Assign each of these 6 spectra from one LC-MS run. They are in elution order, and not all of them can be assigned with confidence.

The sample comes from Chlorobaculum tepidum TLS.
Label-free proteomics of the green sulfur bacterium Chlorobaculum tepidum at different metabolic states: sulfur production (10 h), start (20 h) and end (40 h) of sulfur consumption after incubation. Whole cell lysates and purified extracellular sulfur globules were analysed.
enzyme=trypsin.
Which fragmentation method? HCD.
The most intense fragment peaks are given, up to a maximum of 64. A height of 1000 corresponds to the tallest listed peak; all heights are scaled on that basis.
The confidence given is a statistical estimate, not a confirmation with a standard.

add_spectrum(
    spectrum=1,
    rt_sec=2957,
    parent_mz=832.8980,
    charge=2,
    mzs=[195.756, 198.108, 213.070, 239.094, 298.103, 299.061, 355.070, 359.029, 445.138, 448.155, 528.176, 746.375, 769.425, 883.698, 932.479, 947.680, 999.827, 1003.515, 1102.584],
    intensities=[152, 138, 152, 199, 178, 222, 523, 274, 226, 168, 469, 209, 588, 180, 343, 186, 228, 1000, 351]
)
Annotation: y7 at 746.375 | y9 +VS at 932.479 | y10 +A at 1003.515 | y11 +V at 1102.584 | b3-NH3 at 298.103 | b4-NH3 at 445.138
Best hit: QGEM[Oxidation]TVAVSSNGQNVK, probability 90%

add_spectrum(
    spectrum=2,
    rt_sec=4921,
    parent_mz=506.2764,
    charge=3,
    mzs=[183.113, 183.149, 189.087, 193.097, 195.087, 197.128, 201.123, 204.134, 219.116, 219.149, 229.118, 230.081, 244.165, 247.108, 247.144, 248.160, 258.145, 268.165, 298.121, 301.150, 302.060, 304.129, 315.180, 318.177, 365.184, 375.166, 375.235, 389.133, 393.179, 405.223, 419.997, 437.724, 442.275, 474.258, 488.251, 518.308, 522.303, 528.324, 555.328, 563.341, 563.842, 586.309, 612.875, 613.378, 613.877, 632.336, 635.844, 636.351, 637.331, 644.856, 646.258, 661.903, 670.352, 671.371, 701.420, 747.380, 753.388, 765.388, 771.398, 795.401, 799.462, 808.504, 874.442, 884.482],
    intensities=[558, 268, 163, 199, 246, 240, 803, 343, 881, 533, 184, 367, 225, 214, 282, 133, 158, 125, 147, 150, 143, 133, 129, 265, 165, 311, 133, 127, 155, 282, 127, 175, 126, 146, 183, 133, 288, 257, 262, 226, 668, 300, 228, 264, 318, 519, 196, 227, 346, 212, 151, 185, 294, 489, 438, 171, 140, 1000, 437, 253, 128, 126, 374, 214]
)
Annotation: y2 +PK at 244.165 | y6 at 671.371 | y7 +K at 799.462 | y10++ +GEW at 586.309 | y11++ +V at 635.844 | b2 +VF at 247.144 | b11++ at 637.331 | a2 at 219.149 | y11++ isotope at 636.351
Best hit: VFVGEWKPSDKPK, probability 90%

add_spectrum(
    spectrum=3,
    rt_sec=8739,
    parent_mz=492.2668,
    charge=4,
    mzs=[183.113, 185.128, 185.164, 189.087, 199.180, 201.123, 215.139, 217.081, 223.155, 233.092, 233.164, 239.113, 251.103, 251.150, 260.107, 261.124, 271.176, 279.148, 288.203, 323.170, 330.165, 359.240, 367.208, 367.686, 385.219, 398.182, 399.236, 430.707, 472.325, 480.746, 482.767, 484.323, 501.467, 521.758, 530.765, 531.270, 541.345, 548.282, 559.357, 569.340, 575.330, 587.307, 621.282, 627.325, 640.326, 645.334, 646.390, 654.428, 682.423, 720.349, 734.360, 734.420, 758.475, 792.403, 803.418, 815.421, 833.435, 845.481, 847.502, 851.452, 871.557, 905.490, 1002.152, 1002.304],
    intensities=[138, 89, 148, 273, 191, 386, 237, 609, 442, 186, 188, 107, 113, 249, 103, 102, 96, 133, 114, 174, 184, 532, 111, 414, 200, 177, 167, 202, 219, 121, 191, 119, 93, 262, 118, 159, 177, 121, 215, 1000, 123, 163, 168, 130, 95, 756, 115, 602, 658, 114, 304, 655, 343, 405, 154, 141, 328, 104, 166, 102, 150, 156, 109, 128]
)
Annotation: y3 +HTK at 385.219 | y4 +Y at 548.282 | y5 +P at 645.334 | y5++ at 323.170 | y6 +F at 792.403 | y7 +I at 905.490 | b3 +IRE at 399.236 | b5 +IG at 569.340 | b6 +I at 682.423 | b7 +Y at 845.481 | y3-H2O at 367.208 | y5-H2O at 627.325 | a5 at 541.345 | a6 at 654.428 | int SEI at 330.165 | int PYH at 398.182
Best hit: IREIGIYSEIFPYHTK, probability 99%

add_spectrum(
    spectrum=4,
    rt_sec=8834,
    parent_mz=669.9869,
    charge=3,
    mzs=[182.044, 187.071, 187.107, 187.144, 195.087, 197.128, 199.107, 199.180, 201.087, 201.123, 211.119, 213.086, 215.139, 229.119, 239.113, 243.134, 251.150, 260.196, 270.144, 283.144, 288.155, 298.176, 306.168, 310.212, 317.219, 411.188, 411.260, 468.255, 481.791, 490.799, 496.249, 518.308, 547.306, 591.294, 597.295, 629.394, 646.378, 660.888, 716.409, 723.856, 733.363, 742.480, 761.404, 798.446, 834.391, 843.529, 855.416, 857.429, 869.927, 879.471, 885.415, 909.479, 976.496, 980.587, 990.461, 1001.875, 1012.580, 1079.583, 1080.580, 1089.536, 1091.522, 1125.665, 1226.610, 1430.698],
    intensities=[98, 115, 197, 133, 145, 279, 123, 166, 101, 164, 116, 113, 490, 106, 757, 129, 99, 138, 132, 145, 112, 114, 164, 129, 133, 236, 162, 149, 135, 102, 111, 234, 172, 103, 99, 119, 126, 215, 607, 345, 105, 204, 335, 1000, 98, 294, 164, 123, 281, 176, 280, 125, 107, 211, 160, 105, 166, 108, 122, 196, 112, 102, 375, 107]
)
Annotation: y4 at 518.308 | y6 +PT at 716.409 | y7 +Y at 879.471
Best hit: YLM[Oxidation]EIDNSFYPTPVFR, probability 60%

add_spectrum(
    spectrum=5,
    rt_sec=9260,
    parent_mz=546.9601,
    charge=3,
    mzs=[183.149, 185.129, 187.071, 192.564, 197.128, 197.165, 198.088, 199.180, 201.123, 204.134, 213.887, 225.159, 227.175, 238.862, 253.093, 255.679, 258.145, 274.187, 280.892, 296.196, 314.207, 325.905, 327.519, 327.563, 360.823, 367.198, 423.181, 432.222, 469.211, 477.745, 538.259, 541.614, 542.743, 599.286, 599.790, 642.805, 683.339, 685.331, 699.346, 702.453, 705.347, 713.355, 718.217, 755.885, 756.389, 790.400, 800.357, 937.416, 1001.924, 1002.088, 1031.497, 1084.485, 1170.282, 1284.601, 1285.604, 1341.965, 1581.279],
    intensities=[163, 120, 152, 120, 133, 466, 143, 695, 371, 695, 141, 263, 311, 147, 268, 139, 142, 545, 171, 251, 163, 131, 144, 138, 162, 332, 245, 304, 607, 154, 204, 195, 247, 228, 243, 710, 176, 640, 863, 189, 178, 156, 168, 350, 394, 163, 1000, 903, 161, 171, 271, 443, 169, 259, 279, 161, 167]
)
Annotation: y2 +GK at 204.134 | y3 +Y at 367.198 | y5 +GN at 538.259 | y6 +F at 685.331 | y7 +D at 800.357 | y8 +H at 937.416 | y8++ at 469.211 | y9 +F at 1084.485 | y9++ at 542.743 | y10++ +L at 599.286 | y11 +S at 1284.601 | y11++ at 642.805 | y12++ +I at 699.346 | y13++ +L at 755.885 | b6 at 702.453 | b2-NH3 at 225.159 | int LI-CO at 199.180 | int IS at 201.123 | int LI at 227.175 | int HD at 253.093 | int LIS-H2O at 296.196 | int LIS at 314.207 | y10++ isotope at 599.790 | y13++ isotope at 756.389 | y11 isotope at 1285.604
Best hit: KLISLFHDFGNYGK, probability 99%

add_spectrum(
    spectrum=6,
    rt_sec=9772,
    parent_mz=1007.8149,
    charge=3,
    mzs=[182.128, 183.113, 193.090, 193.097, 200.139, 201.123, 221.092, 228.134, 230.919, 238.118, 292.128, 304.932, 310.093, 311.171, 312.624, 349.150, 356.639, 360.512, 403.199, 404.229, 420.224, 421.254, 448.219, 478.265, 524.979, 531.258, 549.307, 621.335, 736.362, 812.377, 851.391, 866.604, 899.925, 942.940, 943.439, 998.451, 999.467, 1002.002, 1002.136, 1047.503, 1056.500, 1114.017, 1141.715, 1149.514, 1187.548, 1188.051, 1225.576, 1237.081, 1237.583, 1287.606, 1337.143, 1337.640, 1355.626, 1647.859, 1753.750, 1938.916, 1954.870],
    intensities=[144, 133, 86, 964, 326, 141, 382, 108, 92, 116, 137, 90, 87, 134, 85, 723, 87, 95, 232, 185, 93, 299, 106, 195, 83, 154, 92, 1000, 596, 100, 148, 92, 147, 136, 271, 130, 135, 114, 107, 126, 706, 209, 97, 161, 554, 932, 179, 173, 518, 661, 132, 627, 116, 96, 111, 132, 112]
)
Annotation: y3 +FVR at 421.254 | y5 +AE at 621.335 | y5++ at 311.171 | y6 +D at 736.362 | y7 +D at 851.391 | y8 +F at 998.451 | y10 +NL at 1225.576 | y16++ at 942.940 | y18++ +NL at 1056.500 | y19++ +D at 1114.017 | y20++ +F at 1187.548 | y21++ +V at 1237.081 | y22++ +T at 1287.606 | y23++ +V at 1337.143 | b2 +GY at 221.092 | b3 +Q at 349.150 | b4 +V at 448.219 | y3-NH3 at 404.229 | y18-H2O++ at 1047.503 | b5-H2O at 531.258 | a2 at 193.097 | a4 at 420.224 | prec-NH3+++ at 1002.136 | int VT-H2O at 183.113 | int QV-CO at 200.139 | int VT at 201.123 | int QV at 228.134 | int YQ at 292.128 | y16++ isotope at 943.439 | y20++ isotope at 1188.051
Best hit: GYQVTVFDNLSTGREENLFDDAEFVR, probability 99%